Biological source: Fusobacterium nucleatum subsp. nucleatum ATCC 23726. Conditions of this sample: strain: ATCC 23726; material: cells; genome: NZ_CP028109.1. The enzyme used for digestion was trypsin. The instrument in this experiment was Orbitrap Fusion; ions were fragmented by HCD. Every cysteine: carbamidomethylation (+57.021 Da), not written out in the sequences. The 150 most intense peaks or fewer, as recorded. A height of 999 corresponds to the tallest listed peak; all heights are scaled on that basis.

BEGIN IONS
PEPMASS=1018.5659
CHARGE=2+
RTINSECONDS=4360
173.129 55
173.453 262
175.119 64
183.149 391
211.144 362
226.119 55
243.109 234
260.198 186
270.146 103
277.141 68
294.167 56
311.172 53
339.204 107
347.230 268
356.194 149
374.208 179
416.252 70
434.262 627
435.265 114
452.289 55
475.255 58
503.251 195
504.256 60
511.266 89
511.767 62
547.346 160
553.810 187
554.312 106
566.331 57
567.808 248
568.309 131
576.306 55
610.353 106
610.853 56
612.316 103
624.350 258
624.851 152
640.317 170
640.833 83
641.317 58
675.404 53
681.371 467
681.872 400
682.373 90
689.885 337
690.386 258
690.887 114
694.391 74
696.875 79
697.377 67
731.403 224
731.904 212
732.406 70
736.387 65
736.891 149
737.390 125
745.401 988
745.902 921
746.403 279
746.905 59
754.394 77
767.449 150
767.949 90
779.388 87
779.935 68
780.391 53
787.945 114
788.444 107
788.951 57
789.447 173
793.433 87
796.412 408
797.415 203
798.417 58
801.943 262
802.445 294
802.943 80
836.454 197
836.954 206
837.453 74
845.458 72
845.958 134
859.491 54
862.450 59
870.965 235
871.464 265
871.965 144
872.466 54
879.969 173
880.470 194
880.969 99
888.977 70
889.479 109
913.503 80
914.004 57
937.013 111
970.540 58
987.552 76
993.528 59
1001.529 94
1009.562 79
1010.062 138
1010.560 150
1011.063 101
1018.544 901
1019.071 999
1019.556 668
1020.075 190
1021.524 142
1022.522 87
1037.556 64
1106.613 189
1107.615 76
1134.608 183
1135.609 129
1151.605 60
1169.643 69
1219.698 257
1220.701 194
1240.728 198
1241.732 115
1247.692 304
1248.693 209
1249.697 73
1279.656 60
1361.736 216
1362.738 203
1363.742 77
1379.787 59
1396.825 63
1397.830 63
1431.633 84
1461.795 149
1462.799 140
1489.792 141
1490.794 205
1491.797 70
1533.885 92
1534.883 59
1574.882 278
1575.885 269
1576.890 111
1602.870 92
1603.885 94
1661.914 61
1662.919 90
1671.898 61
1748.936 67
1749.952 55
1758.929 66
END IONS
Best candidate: PLYEHRPQLINQISSIK, 0.99
Chemical formula: C92H150N26O26; Calculated monoisotopic mass: 2035.1215 Da; Matched intensity: 68%; Bonds covered: 13 of 16; Organism: Fusobacterium nucleatum; Neutral mass: 2035.117 Da
Annotation: b12++ (745.401), b12++ 13C (745.902), y4 (434.262), b11++ (681.371), b6 (796.412), b11++ 13C (681.872), a2 (183.149), b2 (211.144), b10 (1247.692), b13++ 13C (802.445), b12++ 13C2 (746.403), a13 (1574.882), a13 13C (1575.885), y3 (347.230), b13++ (801.943), b10++ (624.350), a10 (1219.698), b9++ (567.808), int NQ (243.109), b11 (1361.736), b10 13C (1248.693), b14-H2O++ 13C (836.954), b12 13C (1490.794), b11 13C (1362.738), b6 13C (797.415), y11 (1240.728), b14-H2O++ (836.454), b4 (503.251), a10 13C (1220.701), b15-H2O++ 13C (880.470), a9 (1106.613), y2 (260.198), b9 (1134.608), b3 (374.208), b15-H2O++ (879.969), y7 (789.447), y5 (547.346), b10++ 13C (624.851), y13++ (767.449), precursor-NH3++ 13C (1010.560), a12 (1461.795), b3-H2O (356.194), b12-NH3++ (736.891), b8 (1021.524), b12 (1489.792), a12 13C (1462.799), precursor-NH3++ (1010.062), b14++ 13C (845.958), b9++ 13C (568.309), b9 13C (1135.609), b12-NH3++ 13C (737.390), y11 13C (1241.732), y4 13C (435.265), b16-NH3++ (937.013), a13 13C2 (1576.890), b15++ 13C (889.479), int PQL (339.204), precursor-NH3++ 13C2 (1011.063), b15-H2O++ 13C2 (880.969), b13 13C (1603.885), b13 (1602.870), y13 (1533.885), y13++ 13C (767.949), b11++ 13C2 (682.373), y14 (1662.919), b8++ (511.266), b13-NH3++ (793.433), b6-NH3 (779.388), b8 13C (1022.522), y15++ (913.503), b13++ 13C2 (802.943), precursor-H2O++ (1009.562), b11 13C2 (1363.742), a9 13C (1107.615), b14-H2O++ 13C2 (837.453), int PQLINQ (694.391), b10 13C2 (1249.697), b14++ (845.458), b15++ (888.977), y4-H2O (416.252), b12 13C2 (1491.797), b15-H2O (1758.929), y12 13C (1397.830), y12 (1396.825), b8++ 13C (511.767), b14-H2O (1671.898), b4 13C (504.256), y13 13C (1534.883), b12++ 13C3 (746.905), a8 (993.528), a4 (475.255), b6 13C2 (798.417), int PQLIN (566.331), y15++ 13C (914.004), int HR (294.167), int PQ (226.119), int PQLI (452.289), y6 (675.404), b6-NH3 13C (780.391)